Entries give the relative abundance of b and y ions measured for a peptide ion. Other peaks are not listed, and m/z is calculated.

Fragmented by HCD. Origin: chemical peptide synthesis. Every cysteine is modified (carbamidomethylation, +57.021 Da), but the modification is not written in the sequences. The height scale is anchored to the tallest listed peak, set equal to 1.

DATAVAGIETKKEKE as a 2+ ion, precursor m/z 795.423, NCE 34
148.060 [0.054] [y1+]
187.071 [0.322] [b2+]
276.155 [0.303] [y2+]
288.119 [0.839] [b3+]
359.156 [1.000] [b4+]
405.198 [0.125] [y3+]
458.225 [0.339] [b5+]
502.785 [0.036] [y8++]
529.262 [0.071] [b6+]
531.295 [0.107] [y9++]
533.293 [0.339] [y4+]
566.814 [0.232] [y10++]
586.283 [0.107] [b7+]
616.348 [0.214] [y11++]
651.867 [0.143] [y12++]
661.388 [0.161] [y5+]
702.391 [0.107] [y13++]
721.896 [0.107] [b14++]
737.909 [0.071] [y14++]
762.436 [0.322] [y6+]
891.478 [0.322] [y7+]
1004.562 [0.107] [y8+]
1061.584 [0.661] [y9+]
1132.621 [0.982] [y10+]
1185.647 [0.054] [b12+]
1231.689 [0.250] [y11+]
1302.726 [0.089] [y12+]
1314.690 [0.036] [b13+]

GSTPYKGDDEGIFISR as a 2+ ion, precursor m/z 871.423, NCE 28
175.119 [0.050] [y1+]
246.108 [0.010] [b3+]
262.151 [0.050] [y2+]
343.161 [0.010] [b4+]
375.235 [0.030] [y3+]
506.225 [0.020] [b5+]
522.303 [0.080] [y4+]
618.815 [0.270] [y11++]
634.320 [0.010] [b6+]
635.388 [0.010] [y5+]
691.341 [0.020] [b7+]
692.409 [0.090] [y6+]
700.346 [0.070] [y12++]
748.873 [1.000] [y13++]
799.396 [0.160] [y14++]
806.368 [0.050] [b8+]
821.452 [0.160] [y7+]
842.912 [0.020] [y15++]
921.395 [0.060] [b9+]
936.479 [0.120] [y8+]
1051.505 [0.070] [y9+]
1108.527 [0.670] [y10+]
1220.543 [0.030] [b12+]
1236.622 [0.200] [y11+]
1367.611 [0.020] [b13+]
1399.685 [0.080] [y12+]
1480.695 [0.020] [b14+]
1496.738 [0.120] [y13+]

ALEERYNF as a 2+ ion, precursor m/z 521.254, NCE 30
166.086 [0.120] [y1+]
185.128 [0.310] [b2+]
280.129 [0.020] [y2+]
314.171 [0.020] [b3+]
485.735 [0.030] [y7++]
599.294 [0.090] [y4+]
728.336 [0.270] [y5+]
762.378 [0.050] [b6+]
857.379 [1.000] [y6+]
876.421 [0.120] [b7+]
970.463 [0.040] [y7+]

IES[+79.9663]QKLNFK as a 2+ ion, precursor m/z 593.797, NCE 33
147.113 [0.800] [y1+]
243.134 [0.600] [b2+]
294.181 [0.730] [y2+]
389.235 [0.020] [y6++]
408.224 [0.700] [y3+]
410.132 [0.090] [b3+]
472.734 [0.100] [y7++]
521.308 [1.000] [y4+]
537.255 [0.060] [y8++]
649.403 [0.510] [y5+]
777.462 [0.470] [y6+]
893.413 [0.060] [b7+]
944.460 [0.200] [y7+]
1040.481 [0.030] [b8+]
1073.503 [0.030] [y8+]

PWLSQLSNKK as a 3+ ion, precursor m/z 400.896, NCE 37
147.113 [0.110] [y1+]
238.645 [0.020] [y4++]
275.208 [0.170] [y2+]
284.139 [1.000] [b2+]
389.251 [0.120] [y3+]
397.223 [0.300] [b3+]
476.283 [0.440] [y4+]
484.255 [0.140] [b4+]
589.367 [0.120] [y5+]
612.314 [0.030] [b5+]
717.425 [0.010] [y6+]
804.457 [0.090] [y7+]
917.541 [0.030] [y8+]

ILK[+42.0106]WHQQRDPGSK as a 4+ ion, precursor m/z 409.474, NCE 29
147.113 [0.120] [y1+]
227.175 [0.040] [b2+]
234.145 [0.070] [y2+]
291.166 [0.080] [y3+]
388.219 [1.000] [y4+]
394.206 [0.010] [y7++]
413.539 [0.020] [y10+++]
458.236 [0.050] [y8++]
470.241 [0.220] [y11+++]
503.246 [0.030] [y5+]
507.936 [0.190] [y12+++]
526.765 [0.260] [y9++]
619.805 [0.330] [y10++]
704.858 [0.150] [y11++]
787.406 [0.040] [y7+]
915.464 [0.070] [y8+]
1052.523 [0.010] [y9+]

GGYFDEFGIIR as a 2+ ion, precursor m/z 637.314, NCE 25
175.119 [0.110] [y1+]
278.114 [0.570] [b3+]
288.203 [0.300] [y2+]
401.287 [0.070] [y3+]
425.182 [0.080] [b4+]
458.309 [0.460] [y4+]
498.761 [0.110] [y8++]
540.209 [0.070] [b5+]
580.293 [0.110] [y9++]
605.377 [0.490] [y5+]
669.251 [0.070] [b6+]
734.420 [0.360] [y6+]
816.320 [0.040] [b7+]
849.446 [1.000] [y7+]
873.341 [0.020] [b8+]
986.425 [0.040] [b9+]
996.515 [0.590] [y8+]
1159.578 [0.010] [y9+]

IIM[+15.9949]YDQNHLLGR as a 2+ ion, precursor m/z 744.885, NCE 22
175.119 [0.060] [y1+]
227.175 [0.130] [b2+]
232.140 [0.370] [y2+]
345.224 [0.220] [y3+]
374.211 [0.350] [b3+]
458.309 [0.110] [y4+]
537.274 [0.040] [b4+]
558.283 [0.020] [y9++]
595.367 [0.090] [y5+]
631.801 [1.000] [y10++]
652.301 [0.130] [b5+]
688.343 [0.280] [y11++]
709.410 [0.090] [y6+]
780.360 [0.030] [b6+]
837.469 [0.180] [y7+]
894.403 [0.050] [b7+]
952.496 [0.160] [y8+]
1031.462 [0.080] [b8+]
1115.559 [0.290] [y9+]
1144.546 [0.130] [b9+]
1257.630 [0.180] [b10+]
1262.595 [0.190] [y10+]
1314.651 [0.040] [b11+]

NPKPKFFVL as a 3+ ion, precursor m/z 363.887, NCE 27
132.102 [1.000] [y1+]
212.103 [0.070] [b2+]
231.170 [0.040] [y2+]
340.198 [0.100] [b3+]
356.711 [0.050] [b6++]
375.731 [0.020] [y6++]
430.245 [0.230] [b7++]
479.779 [0.050] [b8++]
565.346 [0.070] [b5+]
712.414 [0.120] [b6+]
750.455 [0.080] [y6+]
859.482 [0.070] [b7+]

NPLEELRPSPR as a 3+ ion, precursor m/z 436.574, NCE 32
175.119 [0.050] [y1+]
212.103 [0.020] [b2+]
228.632 [0.020] [y4++]
272.172 [0.020] [y2+]
306.682 [0.030] [y5++]
325.187 [0.010] [b3+]
363.224 [0.420] [y6++]
427.746 [0.210] [y7++]
456.257 [0.190] [y4+]
492.267 [1.000] [y8++]
548.809 [0.580] [y9++]
597.336 [0.170] [y10++]